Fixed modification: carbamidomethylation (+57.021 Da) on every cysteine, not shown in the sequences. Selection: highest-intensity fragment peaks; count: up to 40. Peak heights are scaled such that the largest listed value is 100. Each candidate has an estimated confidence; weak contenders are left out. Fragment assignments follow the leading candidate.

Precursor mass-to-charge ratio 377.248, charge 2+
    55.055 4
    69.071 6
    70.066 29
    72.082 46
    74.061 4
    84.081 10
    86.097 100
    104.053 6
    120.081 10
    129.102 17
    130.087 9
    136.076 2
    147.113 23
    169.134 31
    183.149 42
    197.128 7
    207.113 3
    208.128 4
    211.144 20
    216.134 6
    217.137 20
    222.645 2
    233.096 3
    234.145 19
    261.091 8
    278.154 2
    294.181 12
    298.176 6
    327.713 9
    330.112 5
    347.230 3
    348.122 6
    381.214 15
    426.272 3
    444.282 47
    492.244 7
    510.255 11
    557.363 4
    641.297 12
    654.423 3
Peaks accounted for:
y1 +K	147.113
y2 +S	234.145
y3 +L	347.230
y4 +P	444.282
y4(2+)	222.645
y5 +I	557.363
y6 +P	654.423
y6(2+)	327.713
b2 +VP	197.128
y1-H2O	129.102
y1-NH3	130.087
y2-H2O	216.134
y4-H2O	426.272
a2	169.134
internal PI-CO	183.149
internal PI	211.144
internal PLS	298.176
Imm-P	70.066
Imm-V	72.082
Imm-K-NH3	84.081
Imm-L/I	86.097
Peptide: VPIPLSK
Assignment confidence: 99%
Calculated mass: 752.4796 Da | Explained intensity: 75% | Backbone bonds with an ion: 6 of 6 | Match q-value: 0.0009 | From protein: Microtubule associated protein 1A (MAP1A, A0ABI7Z5R3) | Measured neutral mass: 752.481 Da | Residues whose order the peaks leave open: none

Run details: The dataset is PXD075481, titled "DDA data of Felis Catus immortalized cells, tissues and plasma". The sample was obtained from Felis catus. Resource study building a PeptideAtlas of the domestic cat proteome from immortalized feline cell lines, several tissues and serum using DDA proteomics. Tissues come from a single healthy cat, acquired as technical replicate runs; the aim is identification coverage, not comparison between groups. Experimental condition: material: brain tissue; health: healthy. enzyme=trypsin. Instrument: Q Exactive HF; fragmentation: HCD.